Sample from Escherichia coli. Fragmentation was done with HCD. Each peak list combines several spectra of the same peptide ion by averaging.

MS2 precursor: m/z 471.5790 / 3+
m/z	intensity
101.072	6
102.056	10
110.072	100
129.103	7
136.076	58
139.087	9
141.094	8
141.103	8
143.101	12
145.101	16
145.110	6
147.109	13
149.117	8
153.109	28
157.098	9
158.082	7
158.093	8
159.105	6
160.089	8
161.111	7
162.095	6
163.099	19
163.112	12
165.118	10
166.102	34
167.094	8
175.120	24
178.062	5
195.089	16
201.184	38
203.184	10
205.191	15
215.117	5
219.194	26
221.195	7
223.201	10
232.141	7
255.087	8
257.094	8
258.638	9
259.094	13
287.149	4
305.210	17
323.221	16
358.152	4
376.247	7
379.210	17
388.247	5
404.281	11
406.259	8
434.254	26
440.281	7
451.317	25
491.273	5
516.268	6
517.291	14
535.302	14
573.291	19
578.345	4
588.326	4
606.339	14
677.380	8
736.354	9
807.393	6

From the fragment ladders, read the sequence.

Precursor m/z 471.5790 at 3+ works out to 1411.715 Da neutral mass.

y series, read from the C-terminus, starting from water plus a proton (19.018):
y1 175.120: +156.102 = R
y2 232.141: +57.021 = G
y3 379.210: +147.069 = F
y4 516.268: +137.058 = H
y5 573.291: +57.023 = G
y6 736.354: +163.063 = Y
y7 807.393: +71.039 = A
Gap from the last y ion to MH+: 605.33 = perhaps D + W, after taking off the terminal +304.21 (order unknown)

b series, N-terminal end first, starting from the mass of a proton (1.007):
b1 434.254: +433.247 = E with the terminal +304.21
b2 535.302: +101.048 = T
b3 606.339: +71.037 = A
b4 677.380: +71.041 = A

The assignment is [+304.2054]-ETAAYGHFGR, and calculation gives its mass as 1411.715 Da.

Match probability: 0.99
What each peak is: 110.07: imm. H, 136.08: imm. Y, 434.25: b1, 175.12: y1, 573.29: y5, 379.21: y3, 305.21: tag ion, 195.09: int. GH, 606.34: b3, 535.30: b2, 517.29: b2-H2O, 102.06: imm. E, 258.64: y4++, 736.35: y6, 158.09: y1-NH3, 167.09: int. GH-CO, 406.26: a1, 677.38: b4, 232.14: y2, 516.27: y4, 807.39: y7, 215.12: y2-NH3, 588.33: b3-H2O, 358.15: int. YGH, 287.15: y5++, 578.35: a3